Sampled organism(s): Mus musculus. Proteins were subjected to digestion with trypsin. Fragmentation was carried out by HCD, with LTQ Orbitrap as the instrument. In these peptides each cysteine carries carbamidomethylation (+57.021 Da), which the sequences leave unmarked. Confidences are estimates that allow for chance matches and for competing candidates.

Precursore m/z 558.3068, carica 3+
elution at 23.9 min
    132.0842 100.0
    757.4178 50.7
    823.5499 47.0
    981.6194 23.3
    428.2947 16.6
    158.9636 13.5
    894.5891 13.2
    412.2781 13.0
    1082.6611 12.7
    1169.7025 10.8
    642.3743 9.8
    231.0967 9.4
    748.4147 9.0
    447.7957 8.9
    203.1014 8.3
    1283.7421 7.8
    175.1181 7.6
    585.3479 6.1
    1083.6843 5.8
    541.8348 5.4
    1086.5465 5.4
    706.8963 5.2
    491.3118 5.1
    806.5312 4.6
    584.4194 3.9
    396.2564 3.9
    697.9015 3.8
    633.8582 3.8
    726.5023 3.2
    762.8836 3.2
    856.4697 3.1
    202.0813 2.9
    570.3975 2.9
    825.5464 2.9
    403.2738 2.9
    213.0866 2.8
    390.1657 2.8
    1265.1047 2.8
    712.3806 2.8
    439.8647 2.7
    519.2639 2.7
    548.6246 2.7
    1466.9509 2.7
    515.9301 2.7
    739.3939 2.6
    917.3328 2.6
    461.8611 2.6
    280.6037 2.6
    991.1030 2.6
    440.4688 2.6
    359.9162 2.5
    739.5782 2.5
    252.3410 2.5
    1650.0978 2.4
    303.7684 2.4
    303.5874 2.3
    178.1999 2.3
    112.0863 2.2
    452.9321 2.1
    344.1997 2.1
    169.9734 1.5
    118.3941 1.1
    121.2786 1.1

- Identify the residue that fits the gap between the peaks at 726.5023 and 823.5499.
  The gap is 97.0476, which matches proline (P), residue mass 97.0528.

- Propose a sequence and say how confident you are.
  [+28.0313]-MTENSTSAPAAK[+28.0313]PK[+28.0313]R
ID confidence: fairly confident, 90%

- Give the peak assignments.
  immonium R-NH3 = 112.0863, a(1) = 132.0842, y(1) = 175.1181, internal NS = 202.0813, internal TE-CO = 203.1014, internal TE-H2O = 213.0866, internal TE = 231.0967, b(3) = 390.1657, internal PAAK[+28.0313] = 396.2564, y(7)(2+) = 412.2781, y(3) = 428.2947, y(8)(2+) = 447.7957, y(9)(2+) = 491.3118, y(10)(2+) = 541.8348, y(4) = 584.4194, y(11)(2+) = 585.3479, y(12)-NH3(2+) = 633.8582, y(12)(2+) = 642.3743, y(13)(2+) = 706.8963, y(6) = 726.5023, y(14)-H2O(2+) = 748.4147, y(14)(2+) = 757.4178, y(7)-NH3 = 806.5312, y(7) = 823.5499, y(8) = 894.5891, y(9) = 981.6194, y(10) = 1082.6611, y(11) = 1169.7025, y(12) = 1283.7421

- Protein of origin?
  Histone H1.0 (H1-0, P10922), residues 1 to 15; number of other genes with the same peptide: 1.